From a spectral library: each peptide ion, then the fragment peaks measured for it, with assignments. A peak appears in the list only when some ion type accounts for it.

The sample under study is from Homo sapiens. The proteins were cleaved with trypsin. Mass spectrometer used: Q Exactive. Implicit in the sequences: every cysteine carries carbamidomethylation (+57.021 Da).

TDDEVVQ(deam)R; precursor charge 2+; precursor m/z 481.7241
746.368, 1000 y6; 861.393, 550 y7; 631.342, 386 y5; 502.298, 344 y4; 403.231, 174 y3; 175.119, 59 y1; 189.087, 47 a2; 217.083, 46 b2; 332.109, 46 b3; 245.077, 30 internal DE
304.162, 26 y2; 386.206, 21 y3-NH3; 314.098, 20 b3-H2O; 344.146, 16 internal DEV; 360.103, 11 internal DDE
Certainty: 99%

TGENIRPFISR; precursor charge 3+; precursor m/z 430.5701
594.828, 1000 y10++; 566.317, 378 y9++; 619.357, 346 y5; 501.796, 306 y8++; 758.430, 151 y6-NH3; 585.821, 121 y10-H2O++; 557.310, 95 y9-H2O++; 444.775, 75 y7++; 493.284, 65 y8-NH3++; 388.233, 36 y6++
175.119, 27 y1; 159.077, 25 b2; 244.093, 22 internal EN; 522.303, 21 y4; 245.126, 18 y2-NH3; 375.237, 14 y3; 301.114, 13 internal GEN; 131.082, 12 a2; 262.151, 12 y2; 201.123, 12 internal IS
310.182, 12 y5++
Certainty: 99%